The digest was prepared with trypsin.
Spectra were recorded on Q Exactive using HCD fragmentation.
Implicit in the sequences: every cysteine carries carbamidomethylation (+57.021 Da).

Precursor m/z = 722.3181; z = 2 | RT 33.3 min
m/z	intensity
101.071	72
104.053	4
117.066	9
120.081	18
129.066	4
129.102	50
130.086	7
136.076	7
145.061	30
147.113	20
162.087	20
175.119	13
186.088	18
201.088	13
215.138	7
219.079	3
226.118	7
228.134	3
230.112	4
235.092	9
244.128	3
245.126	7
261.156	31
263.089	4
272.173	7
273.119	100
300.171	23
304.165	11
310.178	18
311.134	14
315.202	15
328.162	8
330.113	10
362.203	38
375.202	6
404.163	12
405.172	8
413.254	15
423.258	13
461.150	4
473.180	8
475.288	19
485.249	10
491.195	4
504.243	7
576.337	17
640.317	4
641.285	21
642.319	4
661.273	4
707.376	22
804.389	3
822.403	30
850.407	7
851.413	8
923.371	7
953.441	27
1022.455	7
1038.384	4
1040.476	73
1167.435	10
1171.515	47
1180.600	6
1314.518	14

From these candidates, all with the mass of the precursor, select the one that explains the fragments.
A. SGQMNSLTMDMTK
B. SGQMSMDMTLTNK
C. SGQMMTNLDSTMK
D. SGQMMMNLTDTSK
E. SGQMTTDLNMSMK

SGQMSMDMTLTNK, choice B.

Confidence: high
Marked peaks: 101.071: Q immonium | 104.053: M immonium | 117.066: a2 | 129.102: y1-H2O | 130.086: y1-NH3 | 145.061: b2 | 147.113: y1 | 186.088: internal GQ | 215.138: internal TL | 219.079: internal MS | 244.128: y2-NH3 | 245.126: a3 | 261.156: y2 | 273.119: b3 | 362.203: y3 | 404.163: b4 | 473.180: b5-H2O | 475.288: y4 | 491.195: b5 | 576.337: y5 | 641.285: y11-H2O^2+ | 707.376: y6 | 804.389: y7-H2O | 822.403: y7 | 953.441: y8 | 1040.476: y9 | 1171.515: y10